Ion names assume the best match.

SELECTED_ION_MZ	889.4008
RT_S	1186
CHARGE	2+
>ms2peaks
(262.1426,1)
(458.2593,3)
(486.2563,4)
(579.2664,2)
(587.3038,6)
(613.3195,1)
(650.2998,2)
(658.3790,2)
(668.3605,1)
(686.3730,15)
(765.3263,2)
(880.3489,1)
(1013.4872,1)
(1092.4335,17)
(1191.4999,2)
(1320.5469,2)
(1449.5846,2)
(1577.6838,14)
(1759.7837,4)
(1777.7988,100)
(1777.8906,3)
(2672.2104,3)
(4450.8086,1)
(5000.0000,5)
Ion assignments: y2 (262.1426) | b4 (458.2593) | int(VKEE) (486.2563) | y5 (579.2664) | b5 (587.3038) | y6 (650.2998) | a6 (658.3790) | b6-H2O (668.3605) | b6 (686.3730) | y7 (765.3263) | y8 (880.3489) | b9 (1013.4872) | y10 (1092.4335) | y11 (1191.4999) | y12 (1320.5469) | y13 (1449.5846) | y14 (1577.6838) | parent (1777.7988)
Putative IDs:
1) TVKEEVPDDDATTDDK (very strong, 99%)
Modifications: none
Elemental formula: C72H116N18O34
Cleavages seen: 10 of 15
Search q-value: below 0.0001
Order not fixed by the main ion series: T1-V2, P7-D8, T12-D14, D15-K16

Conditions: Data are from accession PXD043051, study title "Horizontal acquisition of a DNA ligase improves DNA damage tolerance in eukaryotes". Sample species: Adineta vaga. The sample: material: whole animal soluble protein extract. Protease used: trypsin. Data acquired on timsTOF Pro.